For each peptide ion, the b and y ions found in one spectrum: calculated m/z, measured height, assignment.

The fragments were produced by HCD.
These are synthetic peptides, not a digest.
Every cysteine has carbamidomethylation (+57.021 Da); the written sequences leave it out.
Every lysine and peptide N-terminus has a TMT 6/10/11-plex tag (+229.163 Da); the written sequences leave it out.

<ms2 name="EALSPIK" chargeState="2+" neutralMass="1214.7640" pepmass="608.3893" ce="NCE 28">
<m_z>359.213 376.276 430.250 489.360 543.334 586.413 630.366 673.445 786.529 840.503 857.566</m_z>
<I>53 53 51 5 67 100 80 70 26 18 33</I>
<annotation>"b1" "y1" "b2" "y2" "b3" "y3" "b4" "y4" "y5" "b6" "y6"</annotation>
</ms2>

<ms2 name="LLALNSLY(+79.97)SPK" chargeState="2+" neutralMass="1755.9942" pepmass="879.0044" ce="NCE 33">
<m_z>343.254 376.276 456.338 473.328 527.375 560.361 640.460 707.881 754.502 803.390 841.534 916.474 954.619 1003.506 1117.549 1197.648 1230.633 1284.680 1301.670 1381.733 1414.754</m_z>
<I>85 18 78 100 86 46 55 1 35 30 22 15 12 26 23 10 15 9 15 1 10</I>
<annotation>"b1" "y1" "b2" "y2" "b3" "y3" "b4" "y10^2" "b5" "y4" "b6" "y5" "b7" "y6" "y7" "b8" "y8" "b9" "y9" "b10" "y10"</annotation>
</ms2>

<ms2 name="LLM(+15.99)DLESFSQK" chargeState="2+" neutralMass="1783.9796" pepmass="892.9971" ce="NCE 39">
<m_z>343.254 376.276 456.338 504.334 591.366 603.374 718.401 738.435 825.467 831.485 954.509 960.527 1047.559 1067.593 1182.620 1194.628 1281.660</m_z>
<I>100 52 52 22 35 4 13 18 35 3 14 5 2 21 10 2 1</I>
<annotation>"b1" "y1" "b2" "y2" "y3" "b3" "b4" "y4" "y5" "b5" "y6" "b6" "b7" "y7" "y8" "b8" "b9"</annotation>
</ms2>

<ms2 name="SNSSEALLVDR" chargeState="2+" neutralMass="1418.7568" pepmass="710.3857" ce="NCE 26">
<m_z>175.119 290.146 317.202 389.214 431.245 502.298 518.277 605.309 686.420 734.352 805.389 815.462 902.494 918.473 989.526 1031.557 1103.569 1130.625 1245.652</m_z>
<I>100 5 12 4 7 4 6 5 21 24 23 3 6 29 9 29 14 9 88</I>
<annotation>"y1" "y2" "b1" "y3" "b2" "y4" "b3" "b4" "y6" "b5" "b6" "y7" "y8" "b7" "y9" "b8" "y10" "b9" "b10"</annotation>
</ms2>

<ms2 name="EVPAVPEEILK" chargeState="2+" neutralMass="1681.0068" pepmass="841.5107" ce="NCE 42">
<m_z>359.213 376.276 458.281 489.360 555.334 602.444 626.371 725.440 731.486 860.529 957.582 1056.650 1080.578 1224.740</m_z>
<I>100 27 39 18 9 8 27 10 5 2 19 1 1 4</I>
<annotation>"b1" "y1" "b2" "y2" "b3" "y3" "b4" "b5" "y4" "y5" "y6" "y7" "b8" "y9"</annotation>
</ms2>

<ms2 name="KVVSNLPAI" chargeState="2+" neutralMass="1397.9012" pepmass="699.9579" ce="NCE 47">
<m_z>132.102 203.139 300.192 413.276 436.802 493.824 550.366 587.428 686.497 785.565 872.597 986.640 1099.724</m_z>
<I>8 25 33 3 90 100 5 55 23 14 10 28 2</I>
<annotation>"y1" "y2" "y3" "y4" "b4^2" "b5^2" "b6^2" "b1" "b2" "b3" "b4" "b5" "b6"</annotation>
</ms2>

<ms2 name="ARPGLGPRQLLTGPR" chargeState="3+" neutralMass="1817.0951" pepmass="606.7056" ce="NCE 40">
<m_z>175.119 272.172 301.207 329.193 391.248 430.241 457.308 517.825 519.314 543.325 547.825 581.854 604.367 611.383 638.396 656.409 681.404 694.938 724.467 745.462 773.973 781.488 784.468 822.499</m_z>
<I>100 12 15 23 8 23 15 27 8 35 12 12 8 4 19 31 58 12 8 8 23 8 42 77</I>
<annotation>"y1" "y2" "b1" "y3" "b6^2" "y4" "b2" "b8^2" "y9^2" "y5" "y10^2" "b9^2" "y11^2" "b4" "b10^2" "y6" "y13^2" "b11^2" "b5" "b12^2" "b13^2" "b6" "y7" "b14^2"</annotation>
</ms2>

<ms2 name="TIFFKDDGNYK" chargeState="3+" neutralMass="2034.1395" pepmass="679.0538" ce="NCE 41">
<m_z>331.218 376.276 444.302 539.339 548.352 591.370 605.865 649.361 653.382 663.379 691.890 710.403 722.895 738.439 748.911 796.430 825.430 830.443 852.972 1210.724 1297.715 1325.751</m_z>
<I>92 47 58 32 6 51 21 8 11 48 4 100 14 20 15 25 42 4 12 3 4 5</I>
<annotation>"b1" "y1" "b2" "y2" "b5^2" "b3" "b6^2" "y7^2" "y3" "b7^2" "b8^2" "y4" "y8^2" "b4" "b9^2" "y9^2" "y5" "b10^2" "y10^2" "b6" "y7" "b7"</annotation>
</ms2>

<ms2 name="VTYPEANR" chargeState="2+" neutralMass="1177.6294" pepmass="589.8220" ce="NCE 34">
<m_z>175.119 289.162 329.239 360.199 430.286 489.242 586.294 593.350 690.402 749.358 819.445 850.405 890.482 1004.525</m_z>
<I>67 6 73 90 45 2 42 100 3 21 59 71 20 20</I>
<annotation>"y1" "y2" "b1" "y3" "b2" "y4" "y5" "b3" "b4" "y6" "b5" "y7" "b6" "b7"</annotation>
</ms2>